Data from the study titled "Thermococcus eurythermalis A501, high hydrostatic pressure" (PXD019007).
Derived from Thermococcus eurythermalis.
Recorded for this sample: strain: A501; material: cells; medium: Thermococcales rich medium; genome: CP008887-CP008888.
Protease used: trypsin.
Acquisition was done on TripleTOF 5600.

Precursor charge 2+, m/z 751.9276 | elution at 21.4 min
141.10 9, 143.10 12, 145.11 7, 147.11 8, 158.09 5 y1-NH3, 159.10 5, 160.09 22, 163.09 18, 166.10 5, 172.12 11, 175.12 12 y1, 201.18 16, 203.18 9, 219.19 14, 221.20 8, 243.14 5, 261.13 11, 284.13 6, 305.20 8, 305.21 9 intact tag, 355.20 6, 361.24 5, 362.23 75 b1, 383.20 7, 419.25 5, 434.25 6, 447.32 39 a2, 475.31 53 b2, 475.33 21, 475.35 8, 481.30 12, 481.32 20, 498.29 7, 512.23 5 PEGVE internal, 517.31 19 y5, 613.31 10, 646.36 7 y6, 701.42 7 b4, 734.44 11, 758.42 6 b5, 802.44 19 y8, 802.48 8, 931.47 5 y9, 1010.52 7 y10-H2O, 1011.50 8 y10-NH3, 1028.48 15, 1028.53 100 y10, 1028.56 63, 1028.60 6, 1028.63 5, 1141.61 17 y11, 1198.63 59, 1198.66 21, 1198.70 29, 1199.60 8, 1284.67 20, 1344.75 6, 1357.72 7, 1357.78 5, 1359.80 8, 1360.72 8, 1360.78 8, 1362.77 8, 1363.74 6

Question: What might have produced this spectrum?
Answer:
- [iTRAQ8plex]-GIPEGVEATGLR, 0.99

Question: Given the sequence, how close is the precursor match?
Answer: Taking 751.9276 as the calculated m/z, the error equals 0.0 ppm.

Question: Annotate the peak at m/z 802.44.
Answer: The ion y8 accounts for m/z 802.44: the last 8 residues (GVEATGLR), charge 1+.

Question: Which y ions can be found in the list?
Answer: y1, y5, y6, y8, y9, y10 and y11.